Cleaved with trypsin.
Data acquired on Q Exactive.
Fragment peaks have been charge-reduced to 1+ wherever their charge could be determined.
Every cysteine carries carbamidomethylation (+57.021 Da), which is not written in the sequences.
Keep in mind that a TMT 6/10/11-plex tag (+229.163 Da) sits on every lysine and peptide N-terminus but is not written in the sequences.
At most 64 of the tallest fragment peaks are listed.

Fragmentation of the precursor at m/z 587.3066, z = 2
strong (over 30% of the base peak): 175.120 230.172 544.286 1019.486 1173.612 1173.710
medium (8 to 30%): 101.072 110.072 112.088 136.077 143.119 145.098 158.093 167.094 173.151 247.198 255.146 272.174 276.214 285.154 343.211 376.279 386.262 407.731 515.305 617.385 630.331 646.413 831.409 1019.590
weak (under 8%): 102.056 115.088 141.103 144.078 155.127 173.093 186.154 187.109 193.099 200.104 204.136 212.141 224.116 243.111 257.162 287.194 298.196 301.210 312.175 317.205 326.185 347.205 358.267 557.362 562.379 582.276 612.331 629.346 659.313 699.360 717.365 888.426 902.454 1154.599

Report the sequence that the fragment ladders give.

The precursor m/z of 587.3066 at charge 2+ translates to a neutral mass of 1172.599 Da.

Here is the y series, read from the C-terminus and starting from water plus a proton (19.018):
y1 175.120: +156.102 = R
y2 272.174: +97.054 = P
y3 343.211: +71.037 = A
y5 544.286: +201.075 = a mass that would fit N + S
y6 659.313: +115.027 = possibly D
The whole peptide (MH+) lies 514.29 above the last y ion, matching a mass that would fit E + R, or V + W, after taking off the terminal +229.16

b ions: N-terminus first, starting mass one proton (1.007):
b1 287.194: +286.187 = G with the terminal +229.16
b2 386.262: +99.068 = V
b3 515.305: +129.043 = E
b4 630.331: +115.026 = possibly D
b5 717.365: +87.034 = S
b6 831.409: +114.044 = N
b7 902.454: +71.045 = A
Whole peptide (MH+, less water) minus the last b ion: 253.14 = a mass that would fit P + R

Together the steps give GVE[gap 115.026]SNAPR, with each open stretch written as its mass.

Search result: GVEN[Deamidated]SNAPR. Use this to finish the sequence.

115.026 Da is N[Deamidated], whose residues add up to 115.027.
Whole peptide: calculated 1172.599 Da, measured 1172.599.

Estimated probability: 99%
Ion assignments: 175.120 is y1; 272.174 is y2; 343.211 is y3; 544.286 is y5; 659.313 is y6; 287.194 is b1; 386.262 is b2; 515.305 is b3; 630.331 is b4; 717.365 is b5; 831.409 is b6; 902.454 is b7; 158.093 is y1-NH3; 255.146 is y2-NH3; 326.185 is y3-NH3; 699.360 is b5-H2O; 358.267 is a2; 1173.612 is p; 102.056 is imm(E); 112.088 is imm(R-NH3); 230.172 is intact tag